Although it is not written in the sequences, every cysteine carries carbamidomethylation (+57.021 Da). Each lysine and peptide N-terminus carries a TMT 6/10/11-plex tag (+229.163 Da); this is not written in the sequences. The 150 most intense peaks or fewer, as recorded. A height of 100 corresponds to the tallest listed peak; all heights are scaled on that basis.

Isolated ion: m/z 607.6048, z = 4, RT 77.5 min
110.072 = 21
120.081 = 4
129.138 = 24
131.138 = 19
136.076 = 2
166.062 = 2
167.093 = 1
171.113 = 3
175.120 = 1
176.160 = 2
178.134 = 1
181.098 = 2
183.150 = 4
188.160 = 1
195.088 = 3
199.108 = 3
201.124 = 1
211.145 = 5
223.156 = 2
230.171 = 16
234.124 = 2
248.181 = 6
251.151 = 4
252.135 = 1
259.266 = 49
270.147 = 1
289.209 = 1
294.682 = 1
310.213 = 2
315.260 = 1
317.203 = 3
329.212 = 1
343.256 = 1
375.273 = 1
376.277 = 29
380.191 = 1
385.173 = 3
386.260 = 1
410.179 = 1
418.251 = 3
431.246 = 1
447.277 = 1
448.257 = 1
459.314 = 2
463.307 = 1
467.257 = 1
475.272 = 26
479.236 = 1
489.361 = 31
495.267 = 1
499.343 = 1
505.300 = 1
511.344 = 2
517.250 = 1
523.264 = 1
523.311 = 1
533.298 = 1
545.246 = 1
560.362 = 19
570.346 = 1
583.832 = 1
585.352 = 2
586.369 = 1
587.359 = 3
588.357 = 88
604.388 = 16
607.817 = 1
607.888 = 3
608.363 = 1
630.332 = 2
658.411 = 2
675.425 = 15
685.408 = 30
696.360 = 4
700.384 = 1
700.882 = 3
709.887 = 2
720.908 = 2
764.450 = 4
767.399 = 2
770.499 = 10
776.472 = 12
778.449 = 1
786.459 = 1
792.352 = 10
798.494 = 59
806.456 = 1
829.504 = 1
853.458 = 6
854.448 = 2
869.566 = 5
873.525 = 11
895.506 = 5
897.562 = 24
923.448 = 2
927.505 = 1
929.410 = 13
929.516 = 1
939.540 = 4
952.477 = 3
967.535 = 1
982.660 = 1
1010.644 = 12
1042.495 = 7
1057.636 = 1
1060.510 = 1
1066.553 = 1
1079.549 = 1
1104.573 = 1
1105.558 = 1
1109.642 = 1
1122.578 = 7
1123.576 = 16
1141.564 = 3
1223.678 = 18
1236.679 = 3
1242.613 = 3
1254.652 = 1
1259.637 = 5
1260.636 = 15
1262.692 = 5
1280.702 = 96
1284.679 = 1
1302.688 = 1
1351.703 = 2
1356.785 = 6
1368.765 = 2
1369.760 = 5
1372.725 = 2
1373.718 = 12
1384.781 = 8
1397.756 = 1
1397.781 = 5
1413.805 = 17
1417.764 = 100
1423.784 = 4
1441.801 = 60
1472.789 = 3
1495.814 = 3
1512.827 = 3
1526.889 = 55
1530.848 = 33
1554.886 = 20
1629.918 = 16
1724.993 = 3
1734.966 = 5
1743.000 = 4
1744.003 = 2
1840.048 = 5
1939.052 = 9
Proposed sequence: unknown
Precursor neutral mass: 2426.390 Da

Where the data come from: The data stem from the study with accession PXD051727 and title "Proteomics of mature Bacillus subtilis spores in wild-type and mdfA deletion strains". The sample was taken from Bacillus subtilis PY79. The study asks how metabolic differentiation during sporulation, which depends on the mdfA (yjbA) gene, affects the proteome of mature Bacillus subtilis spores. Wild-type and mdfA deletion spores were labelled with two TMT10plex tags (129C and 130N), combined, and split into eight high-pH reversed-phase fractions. Recorded for this sample: strain: PY79; material: mature spores; extract: high pH reversed-phase peptide fraction; fraction: 6. Enzyme used for proteolysis: trypsin. Instrument of acquisition: Orbitrap Fusion.